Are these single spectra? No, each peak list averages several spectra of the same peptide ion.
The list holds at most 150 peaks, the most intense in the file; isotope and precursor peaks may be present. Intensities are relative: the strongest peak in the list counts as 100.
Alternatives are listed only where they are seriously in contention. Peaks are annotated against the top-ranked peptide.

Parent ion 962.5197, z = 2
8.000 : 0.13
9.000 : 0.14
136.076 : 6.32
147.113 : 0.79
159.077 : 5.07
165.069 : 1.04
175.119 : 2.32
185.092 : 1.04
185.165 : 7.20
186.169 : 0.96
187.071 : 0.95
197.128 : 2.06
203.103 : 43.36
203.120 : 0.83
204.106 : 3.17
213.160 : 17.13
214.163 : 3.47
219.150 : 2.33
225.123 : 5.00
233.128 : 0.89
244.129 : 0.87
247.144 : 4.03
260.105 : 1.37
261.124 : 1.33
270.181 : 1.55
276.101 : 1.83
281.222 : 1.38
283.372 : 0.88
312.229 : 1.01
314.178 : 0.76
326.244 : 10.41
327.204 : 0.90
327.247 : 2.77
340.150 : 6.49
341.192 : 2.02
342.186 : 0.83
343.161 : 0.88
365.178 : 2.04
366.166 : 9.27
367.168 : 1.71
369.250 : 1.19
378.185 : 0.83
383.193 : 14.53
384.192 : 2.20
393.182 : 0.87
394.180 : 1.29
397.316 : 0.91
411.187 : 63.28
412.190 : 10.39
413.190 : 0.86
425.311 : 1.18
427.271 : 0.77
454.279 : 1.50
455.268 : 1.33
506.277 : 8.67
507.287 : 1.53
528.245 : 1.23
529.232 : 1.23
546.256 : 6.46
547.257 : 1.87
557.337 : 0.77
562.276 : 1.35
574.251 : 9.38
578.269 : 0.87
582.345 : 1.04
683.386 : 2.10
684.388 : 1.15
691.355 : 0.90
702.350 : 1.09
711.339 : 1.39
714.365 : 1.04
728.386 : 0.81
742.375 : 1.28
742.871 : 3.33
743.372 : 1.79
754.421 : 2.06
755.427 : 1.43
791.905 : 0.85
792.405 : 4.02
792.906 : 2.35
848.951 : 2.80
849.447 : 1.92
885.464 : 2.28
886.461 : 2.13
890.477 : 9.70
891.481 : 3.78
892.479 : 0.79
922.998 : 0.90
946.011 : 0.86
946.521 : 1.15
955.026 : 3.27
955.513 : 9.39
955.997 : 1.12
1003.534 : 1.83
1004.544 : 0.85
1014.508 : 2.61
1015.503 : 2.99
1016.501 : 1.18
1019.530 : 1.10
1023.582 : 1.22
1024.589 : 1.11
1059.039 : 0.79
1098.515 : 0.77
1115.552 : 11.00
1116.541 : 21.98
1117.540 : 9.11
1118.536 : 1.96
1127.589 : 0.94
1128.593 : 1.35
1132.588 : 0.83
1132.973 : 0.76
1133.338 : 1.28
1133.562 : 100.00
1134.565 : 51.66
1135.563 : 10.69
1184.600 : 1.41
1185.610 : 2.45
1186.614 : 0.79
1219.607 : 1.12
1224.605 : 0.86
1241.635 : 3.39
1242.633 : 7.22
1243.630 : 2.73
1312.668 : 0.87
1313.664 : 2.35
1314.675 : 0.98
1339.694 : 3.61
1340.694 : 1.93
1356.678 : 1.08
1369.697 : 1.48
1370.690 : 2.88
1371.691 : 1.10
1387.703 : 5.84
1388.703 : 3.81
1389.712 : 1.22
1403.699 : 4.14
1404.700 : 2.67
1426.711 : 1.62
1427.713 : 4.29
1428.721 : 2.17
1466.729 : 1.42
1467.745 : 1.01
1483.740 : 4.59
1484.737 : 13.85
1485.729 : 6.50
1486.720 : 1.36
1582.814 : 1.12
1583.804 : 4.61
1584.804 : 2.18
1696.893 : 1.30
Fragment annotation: 147.113 (y_1), 341.192 (y_3), 454.279 (y_4), 582.345 (y_5), 683.386 (y_6), 754.421 (y_7), 213.160 (b_2), 326.244 (b_3), 425.311 (b_4), 1023.582 (b_12), 1241.635 (b_14), 185.165 (a_2), 397.316 (a_4), 186.169 (a_2 isotope), 214.163 (b_2 isotope), 327.247 (b_3 isotope), 684.388 (y_6 isotope), 755.427 (y_7 isotope), 1024.589 (b_12 isotope)
Matches:
* IVIVGGGAGGLEM[Oxidation]ATQLGHK: 0.90
Mods: oxidation on M13; Chemical formula: C83H142N24O26S; Intensity explained: 9%; Taxon: Escherichia coli

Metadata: The sample was sourced from Escherichia coli. Ion dissociation was performed by HCD.